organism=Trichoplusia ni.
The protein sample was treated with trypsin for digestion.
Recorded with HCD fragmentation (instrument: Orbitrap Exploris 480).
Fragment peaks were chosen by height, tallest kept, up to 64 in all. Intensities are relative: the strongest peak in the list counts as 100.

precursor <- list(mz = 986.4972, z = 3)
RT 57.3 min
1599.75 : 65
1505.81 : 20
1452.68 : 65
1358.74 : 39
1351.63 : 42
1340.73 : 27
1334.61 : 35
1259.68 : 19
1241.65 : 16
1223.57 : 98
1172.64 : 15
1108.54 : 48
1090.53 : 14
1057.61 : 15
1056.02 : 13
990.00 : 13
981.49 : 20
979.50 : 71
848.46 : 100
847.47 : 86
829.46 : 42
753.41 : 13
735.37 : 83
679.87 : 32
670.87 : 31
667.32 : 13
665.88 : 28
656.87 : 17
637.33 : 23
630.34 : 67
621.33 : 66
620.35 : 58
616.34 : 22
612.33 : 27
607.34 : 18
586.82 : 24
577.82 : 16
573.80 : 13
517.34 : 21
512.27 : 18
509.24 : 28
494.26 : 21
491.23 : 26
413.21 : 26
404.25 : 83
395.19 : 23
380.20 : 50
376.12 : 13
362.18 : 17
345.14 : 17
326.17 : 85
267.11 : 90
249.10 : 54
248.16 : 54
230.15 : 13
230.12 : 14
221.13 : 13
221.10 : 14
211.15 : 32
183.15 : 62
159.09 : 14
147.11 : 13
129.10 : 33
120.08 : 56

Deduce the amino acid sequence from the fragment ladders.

A neutral mass of 2956.470 Da follows from the precursor at m/z 986.4972 with charge 3+.

y series, C-terminal end first, starting from the mass of water plus a proton (19.018):
y1 147.11: +128.09 = K
y2 248.16: +101.05 = T
y ion 404.25: +156.09 = perhaps R, or G + V (order unknown)
y ion 517.34: +113.09 = L/I
y ion 620.35: +103.01 = C
y ion 735.37: +115.02 = D
y ion 848.46: +113.09 = L/I
y ion 979.50: +131.04 = M
y ion 1108.54: +129.04 = E
y ion 1223.57: +115.03 = D
y ion 1351.63: +128.06 = Q
y ion 1452.68: +101.05 = T
y ion 1599.75: +147.07 = F
Delta (MH+ - last y): 1357.73 = a gap of unknown composition

With a proton (1.007) as the starting point, the b ladder from the N-terminus reads:
b2 267.11: +266.10 = perhaps E + H (order unknown)
b3 380.20: +113.09 = L/I
b4 509.24: +129.04 = E
b5 637.33: +128.09 = K
b7 847.47: +210.14 = perhaps L/I + P (order unknown)
b9 1057.61: +210.14 = perhaps L/I + P (order unknown)
b10 1172.64: +115.03 = D
b11 1259.68: +87.04 = S
b12 1358.74: +99.06 = V
b13 1505.81: +147.07 = F

Together the steps give [gap 266.10]LEK[gap 210.14][gap 210.14]DSVFTQDEMLDCL[gap 156.09]TK, with each open stretch written as its mass. Any L could be I.

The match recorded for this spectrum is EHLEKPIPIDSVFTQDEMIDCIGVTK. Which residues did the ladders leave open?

- EH: calculated 266.102, observed 266.10
- PI: calculated 210.137, observed 210.14
- PI: calculated 210.137, observed 210.14
- GV: calculated 156.090, observed 156.09
The whole peptide comes to 2956.456 Da, against 2956.470 measured.

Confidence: very strong
Fragment assignments:
- immonium F, 120.08
- y1-H2O, 129.10
- y1, 147.11
- PI-CO internal, 183.15
- PI internal, 211.15
- TQ internal, 230.12
- y2-H2O, 230.15
- y2, 248.16
- b2-H2O, 249.10
- b2, 267.11
- PID internal, 326.17
- TQD internal, 345.14
- b3-H2O, 362.18
- DEM internal, 376.12
- b3, 380.20
- y4, 404.25
- PIDS internal, 413.21
- b4-H2O, 491.23
- b4, 509.24
- PIDSV internal, 512.27
- y5, 517.34
- b10-H2O 2+, 577.82
- b10 2+, 586.82
- y6, 620.35
- b11-H2O 2+, 621.33
- b11 2+, 630.34
- b5, 637.33
- y12-H2O 2+, 667.32
- b12-H2O 2+, 670.87
- b12 2+, 679.87
- y7, 735.37
- b13 2+, 753.41
- b7-H2O, 829.46
- b7, 847.47
- y8, 848.46
- y9, 979.50
- b17 2+, 990.00
- y19 2+, 1056.02
- b9, 1057.61
- y10-H2O, 1090.53
- y10, 1108.54
- b10, 1172.64
- y11, 1223.57
- b11-H2O, 1241.65
- b11, 1259.68
- y12-NH3, 1334.61
- b12-H2O, 1340.73
- y12, 1351.63
- b12, 1358.74
- y13, 1452.68
- b13, 1505.81
- y14, 1599.75